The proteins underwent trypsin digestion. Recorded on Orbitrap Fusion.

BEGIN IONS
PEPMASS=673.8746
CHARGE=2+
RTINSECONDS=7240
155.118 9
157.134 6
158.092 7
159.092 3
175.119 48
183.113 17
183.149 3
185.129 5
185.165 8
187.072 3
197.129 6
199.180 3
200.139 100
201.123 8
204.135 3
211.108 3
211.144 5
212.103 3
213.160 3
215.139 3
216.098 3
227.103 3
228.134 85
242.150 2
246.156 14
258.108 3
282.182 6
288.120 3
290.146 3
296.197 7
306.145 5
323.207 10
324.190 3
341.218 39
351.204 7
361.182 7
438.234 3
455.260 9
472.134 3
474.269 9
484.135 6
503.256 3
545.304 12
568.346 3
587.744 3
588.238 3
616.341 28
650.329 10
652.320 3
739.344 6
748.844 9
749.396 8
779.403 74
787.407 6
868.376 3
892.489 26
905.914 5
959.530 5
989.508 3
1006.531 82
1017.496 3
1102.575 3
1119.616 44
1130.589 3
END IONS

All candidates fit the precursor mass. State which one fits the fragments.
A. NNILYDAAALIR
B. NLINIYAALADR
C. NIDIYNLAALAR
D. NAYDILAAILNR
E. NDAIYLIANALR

B, which is NLINIYAALADR. b and y ions matched: 3 for A, 14 for B, 4 for C, 1 for D and 1 for E.

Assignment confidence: 99%
Fragment ions: 175.119 = y1 | 290.146 = y2 | 361.182 = y3 | 474.269 = y4 | 545.304 = y5 | 616.341 = y6 | 779.403 = y7 | 892.489 = y8 | 1006.531 = y9 | 1119.616 = y10 | 228.134 = b2 | 341.218 = b3 | 455.260 = b4 | 568.346 = b5 | 158.092 = y1-NH3 | 989.508 = y9-NH3 | 211.108 = b2-NH3 | 323.207 = b3-H2O | 324.190 = b3-NH3 | 438.234 = b4-NH3 | 200.139 = a2 | 157.134 = internal-AL-CO | 185.129 = internal-AL | 187.072 = internal-AD | 306.145 = internal-YAA